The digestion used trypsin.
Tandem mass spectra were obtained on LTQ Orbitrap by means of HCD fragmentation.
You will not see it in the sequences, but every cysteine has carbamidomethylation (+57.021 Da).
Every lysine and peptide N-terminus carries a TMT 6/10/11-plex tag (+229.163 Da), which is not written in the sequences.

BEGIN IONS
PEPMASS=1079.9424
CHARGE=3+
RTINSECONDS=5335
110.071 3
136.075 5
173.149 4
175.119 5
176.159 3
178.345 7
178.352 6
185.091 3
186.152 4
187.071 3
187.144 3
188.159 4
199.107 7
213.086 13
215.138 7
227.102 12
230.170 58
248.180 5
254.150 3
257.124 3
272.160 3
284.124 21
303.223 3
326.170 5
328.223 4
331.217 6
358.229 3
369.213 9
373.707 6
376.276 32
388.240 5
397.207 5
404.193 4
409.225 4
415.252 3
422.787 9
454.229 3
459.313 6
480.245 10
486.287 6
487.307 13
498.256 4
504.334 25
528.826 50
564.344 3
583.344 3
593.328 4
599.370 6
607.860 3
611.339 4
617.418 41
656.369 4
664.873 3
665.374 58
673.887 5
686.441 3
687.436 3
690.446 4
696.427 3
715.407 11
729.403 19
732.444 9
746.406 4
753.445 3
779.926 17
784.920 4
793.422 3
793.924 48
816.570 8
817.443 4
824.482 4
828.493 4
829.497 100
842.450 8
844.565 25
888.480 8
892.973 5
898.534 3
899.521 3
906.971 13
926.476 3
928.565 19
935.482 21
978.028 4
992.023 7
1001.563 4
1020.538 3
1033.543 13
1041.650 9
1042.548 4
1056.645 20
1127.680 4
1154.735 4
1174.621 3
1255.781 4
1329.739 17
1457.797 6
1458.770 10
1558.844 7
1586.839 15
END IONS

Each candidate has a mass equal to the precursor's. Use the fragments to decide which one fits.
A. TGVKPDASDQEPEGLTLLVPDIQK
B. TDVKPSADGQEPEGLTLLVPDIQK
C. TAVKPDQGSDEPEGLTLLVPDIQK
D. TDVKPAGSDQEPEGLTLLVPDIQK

Choice A, TGVKPDASDQEPEGLTLLVPDIQK. Ion matches (b and y): 31 for A, 22 for B, 21 for C and 25 for D.

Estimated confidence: 99%
Annotation: 376.276 y1 | 504.334 y2 | 617.418 y3 | 732.444 y4 | 829.497 y5 | 415.252 y5++ | 928.565 y6 | 1041.650 y7 | 1154.735 y8 | 1255.781 y9 | 331.217 b1 | 388.240 b2 | 487.307 b3 | 844.565 b4 | 422.787 b4++ | 1056.645 b6 | 528.826 b6++ | 1127.680 b7 | 564.344 b7++ | 607.860 b8++ | 1329.739 b9 | 665.374 b9++ | 1457.797 b10 | 729.403 b10++ | 1586.839 b11 | 793.924 b11++ | 842.450 b12++ | 906.971 b13++ | 935.482 b14++ | 992.023 b15++ | 1042.548 b16++ | 656.369 b9-H2O++ | 784.920 b11-H2O++ | 926.476 b14-H2O++ | 1033.543 b16-H2O++ | 303.223 a1 | 459.313 a3 | 816.570 a4 | 1558.844 a11 | 185.091 internal-PD-CO | 187.071 internal-DA | 187.144 internal-LT-CO | 199.107 internal-EP-CO | 213.086 internal-PD | 215.138 internal-LT | 227.102 internal-EP | 254.150 internal-GLT-H2O | 272.160 internal-GLT | 284.124 internal-PDA | 326.170 internal-PDI | 328.223 internal-LTL | 397.207 internal-PEGL | 454.229 internal-PDIQ | 498.256 internal-PEGLT | 611.339 internal-PEGLTL | 230.170 whole tag